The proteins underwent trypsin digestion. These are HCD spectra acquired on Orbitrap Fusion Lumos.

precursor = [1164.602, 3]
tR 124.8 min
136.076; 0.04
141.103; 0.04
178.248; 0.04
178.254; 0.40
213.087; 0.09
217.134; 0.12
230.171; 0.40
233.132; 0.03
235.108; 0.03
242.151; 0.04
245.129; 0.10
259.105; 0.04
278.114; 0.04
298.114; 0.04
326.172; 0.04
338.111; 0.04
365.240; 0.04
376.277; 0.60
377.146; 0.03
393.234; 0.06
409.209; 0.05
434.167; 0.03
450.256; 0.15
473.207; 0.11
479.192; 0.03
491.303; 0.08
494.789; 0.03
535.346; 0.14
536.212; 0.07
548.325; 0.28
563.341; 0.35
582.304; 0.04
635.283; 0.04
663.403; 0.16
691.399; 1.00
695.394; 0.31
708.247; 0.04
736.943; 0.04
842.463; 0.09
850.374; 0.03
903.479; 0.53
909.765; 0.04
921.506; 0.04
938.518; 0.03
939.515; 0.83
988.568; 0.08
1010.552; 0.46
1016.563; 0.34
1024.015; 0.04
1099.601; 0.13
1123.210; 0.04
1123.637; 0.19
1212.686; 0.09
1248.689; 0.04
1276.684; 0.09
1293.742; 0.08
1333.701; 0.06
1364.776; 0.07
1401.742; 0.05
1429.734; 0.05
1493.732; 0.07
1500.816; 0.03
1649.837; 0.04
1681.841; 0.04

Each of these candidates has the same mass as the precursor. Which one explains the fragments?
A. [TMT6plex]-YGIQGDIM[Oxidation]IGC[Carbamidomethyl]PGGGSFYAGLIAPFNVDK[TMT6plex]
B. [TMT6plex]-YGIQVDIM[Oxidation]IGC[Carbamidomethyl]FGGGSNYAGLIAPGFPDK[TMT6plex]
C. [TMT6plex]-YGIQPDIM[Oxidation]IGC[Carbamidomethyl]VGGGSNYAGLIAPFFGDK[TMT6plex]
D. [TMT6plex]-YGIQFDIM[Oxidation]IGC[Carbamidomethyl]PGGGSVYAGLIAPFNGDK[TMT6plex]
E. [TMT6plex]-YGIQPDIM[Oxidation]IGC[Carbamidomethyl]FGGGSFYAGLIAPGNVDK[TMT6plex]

[TMT6plex]-YGIQPDIM[Oxidation]IGC[Carbamidomethyl]VGGGSNYAGLIAPFFGDK[TMT6plex], option C.

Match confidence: confident, 99%
Annotation:
ion	m/z
Y immonium	136.076
int PD	213.087
int PF-CO	217.134
intact tag	230.171
int YA	235.108
int IQ	242.151
int PF	245.129
int GSN	259.105
int NY	278.114
int PDI	326.172
a1	365.240
y1	376.277
b1	393.234
b2	450.256
int PDIM[Oxidation]	473.207
y2	491.303
a3	535.346
y3	548.325
b3	563.341
a4	663.403
b4	691.399
y4	695.394
y5	842.463
b6	903.479
y6-H2O	921.506
y6	939.515
a7	988.568
y7	1010.552
b7	1016.563
b8-CH4SO	1099.601
y8	1123.637
b9-CH4SO	1212.686
a9	1248.689
b9	1276.684
y10	1293.742
b10	1333.701
y11	1364.776
b11-CH4SO	1429.734
b11	1493.732
b13	1649.837